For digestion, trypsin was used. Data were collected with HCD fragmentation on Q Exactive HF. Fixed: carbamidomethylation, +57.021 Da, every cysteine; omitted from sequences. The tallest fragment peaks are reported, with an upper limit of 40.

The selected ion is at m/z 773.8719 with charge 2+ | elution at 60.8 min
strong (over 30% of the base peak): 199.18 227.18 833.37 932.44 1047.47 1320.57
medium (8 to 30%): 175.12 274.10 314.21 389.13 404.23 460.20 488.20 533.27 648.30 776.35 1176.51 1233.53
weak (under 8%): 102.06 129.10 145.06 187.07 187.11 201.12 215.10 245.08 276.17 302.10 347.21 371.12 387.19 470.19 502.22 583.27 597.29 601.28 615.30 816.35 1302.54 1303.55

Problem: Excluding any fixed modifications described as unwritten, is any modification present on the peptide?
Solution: No, there is none to report.

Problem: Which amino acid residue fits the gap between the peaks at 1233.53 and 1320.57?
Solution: The step is 87.04; serine (S) has residue mass 87.03 and matches it.

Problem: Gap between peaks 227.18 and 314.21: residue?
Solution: The interval measures 87.03 and matches serine (S), residue mass 87.03.

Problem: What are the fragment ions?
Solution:
102.06 → imm. E
145.06 → internal SG
175.12 → y1
187.07 → internal GE
187.11 → internal DV-28
199.18 → a2
201.12 → internal LS
215.10 → internal DV
227.18 → b2
245.08 → internal ED
274.10 → internal SGE
276.17 → y2
302.10 → internal GED
314.21 → b3
347.21 → y3
387.19 → internal LSGE
389.13 → internal SGED
404.23 → y4
533.27 → y5
597.29 → b6-18
615.30 → b6
648.30 → y6
776.35 → y7
816.35 → y8-17
833.37 → y8
932.44 → y9
1047.47 → y10
1176.51 → y11
1233.53 → y12
1303.55 → y13-17
1320.57 → y13

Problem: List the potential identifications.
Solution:
1. LLSGEDVGQDEGATR: 0.99

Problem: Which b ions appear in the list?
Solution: b2, b3 and b6.

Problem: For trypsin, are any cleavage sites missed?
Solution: No missed sites.